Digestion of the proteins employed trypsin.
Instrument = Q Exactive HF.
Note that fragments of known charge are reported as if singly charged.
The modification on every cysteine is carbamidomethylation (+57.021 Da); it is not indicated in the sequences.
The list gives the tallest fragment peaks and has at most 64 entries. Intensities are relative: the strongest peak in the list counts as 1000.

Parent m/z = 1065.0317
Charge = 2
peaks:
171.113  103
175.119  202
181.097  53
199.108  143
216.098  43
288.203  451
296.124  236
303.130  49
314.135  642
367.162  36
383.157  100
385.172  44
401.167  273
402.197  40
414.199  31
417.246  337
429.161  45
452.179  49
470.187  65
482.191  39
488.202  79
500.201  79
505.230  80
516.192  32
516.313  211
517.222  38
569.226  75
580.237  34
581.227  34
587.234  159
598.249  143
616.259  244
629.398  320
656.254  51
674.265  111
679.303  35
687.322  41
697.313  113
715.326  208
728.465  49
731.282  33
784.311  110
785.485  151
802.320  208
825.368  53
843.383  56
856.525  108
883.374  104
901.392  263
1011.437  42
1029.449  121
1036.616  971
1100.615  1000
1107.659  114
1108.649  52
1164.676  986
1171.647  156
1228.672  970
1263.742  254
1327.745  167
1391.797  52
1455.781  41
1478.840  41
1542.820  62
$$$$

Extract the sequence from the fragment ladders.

Precursor m/z 1065.0317 at 2+ works out to 2128.049 Da neutral mass.

y ions read from the C-terminal end; the starting point is water plus a proton (19.018):
y1 175.119: +156.101 = R
y2 288.203: +113.084 = L/I
y3 417.246: +129.043 = E
y4 516.313: +99.067 = V
y5 629.398: +113.085 = L/I
y6 728.465: +99.067 = V
y7 785.485: +57.020 = G
y8 856.525: +71.040 = A
y10 1100.615: +244.090 = tentatively M(+15.99) + P, order unknown
y11 1171.647: +71.032 = A
y12 1228.672: +57.025 = G
y13 1327.745: +99.073 = V
y15 1542.820: +215.075 = tentatively N + T, or Q + S, order unknown
Step from the final y ion to the whole peptide (MH+): 586.24 = unidentified residues

Starting from a proton (1.007), the b series reads from the N-terminus:
b? 385.172: +384.165 = unidentified residues
b? 500.201: +115.029 = D
b? 587.234: +87.033 = S
b? 674.265: +87.031 = S
b? 802.320: +128.055 = Q
b? 901.392: +99.072 = V
b? 1029.449: +128.057 = tentatively Q, or A + G, order unknown

Together the steps give (384.165 Da)DSSQVGA(244.090 Da)AGVLVELR, with each open stretch written as its mass. I and L are not distinguished.

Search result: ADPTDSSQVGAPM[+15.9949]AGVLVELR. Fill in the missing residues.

Gap 384.165 -> ADPT (384.164)
Gap 244.090 -> PM[+15.9949] (244.088)
Its calculated mass is 2128.047 Da, and the precursor gives 2128.049.

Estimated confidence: confident
Fragment assignments: 171.113: internal PT-CO, 175.119: y1, 181.097: internal PT-H2O, 199.108: internal PT, 216.098: internal SQ, 288.203: y2, 296.124: internal DPT-H2O, 303.130: internal SSQ, 314.135: internal DPT, 367.162: b4-H2O, 385.172: b4, 401.167: internal PTDS, 402.197: internal SSQV, 417.246: y3, 429.161: internal DPTD, 482.191: b5-H2O, 488.202: internal PTDSS, 500.201: b5, 516.313: y4, 569.226: b6-H2O, 587.234: b6, 616.259: internal PTDSSQ, 629.398: y5, 656.254: b7-H2O, 674.265: b7, 728.465: y6, 784.311: b8-H2O, 785.485: y7, 802.320: b8, 856.525: y8, 883.374: b9-H2O, 901.392: b9, 1011.437: b11-H2O, 1029.449: b11, 1036.616: y10-CH4SO, 1100.615: y10, 1107.659: y11-CH4SO, 1164.676: y12-CH4SO, 1171.647: y11, 1228.672: y12, 1263.742: y13-CH4SO, 1327.745: y13, 1391.797: y14-CH4SO, 1455.781: y14, 1478.840: y15-CH4SO, 1542.820: y15